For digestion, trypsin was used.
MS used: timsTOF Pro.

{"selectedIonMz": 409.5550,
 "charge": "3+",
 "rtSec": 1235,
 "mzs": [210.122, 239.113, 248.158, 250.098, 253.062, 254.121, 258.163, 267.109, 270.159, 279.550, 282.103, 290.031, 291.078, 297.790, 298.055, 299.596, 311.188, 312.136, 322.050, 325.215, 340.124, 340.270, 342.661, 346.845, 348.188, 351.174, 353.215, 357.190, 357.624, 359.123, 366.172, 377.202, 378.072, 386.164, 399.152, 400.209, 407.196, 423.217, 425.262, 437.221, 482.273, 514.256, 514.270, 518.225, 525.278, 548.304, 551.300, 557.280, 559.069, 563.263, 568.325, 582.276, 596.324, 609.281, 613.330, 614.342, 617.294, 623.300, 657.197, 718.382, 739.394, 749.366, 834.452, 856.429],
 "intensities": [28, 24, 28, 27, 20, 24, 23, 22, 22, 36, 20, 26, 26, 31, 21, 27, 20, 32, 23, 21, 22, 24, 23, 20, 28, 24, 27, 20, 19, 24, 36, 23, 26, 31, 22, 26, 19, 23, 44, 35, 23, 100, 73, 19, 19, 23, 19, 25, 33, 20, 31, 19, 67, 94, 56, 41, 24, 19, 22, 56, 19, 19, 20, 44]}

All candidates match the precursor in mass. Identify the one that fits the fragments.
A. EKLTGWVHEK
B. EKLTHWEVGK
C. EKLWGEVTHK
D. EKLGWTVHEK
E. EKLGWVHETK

E

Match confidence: high, 99%
Annotated peaks: 248.16 [y2] | 353.22 [b3-H2O] | 357.19 [internal-LGW] | 377.20 [y3] | 400.21 [y6²⁺] | 423.22 [internal-WVH] | 514.26 [y4] | 596.32 [b5-H2O] | 613.33 [y5] | 856.43 [y7]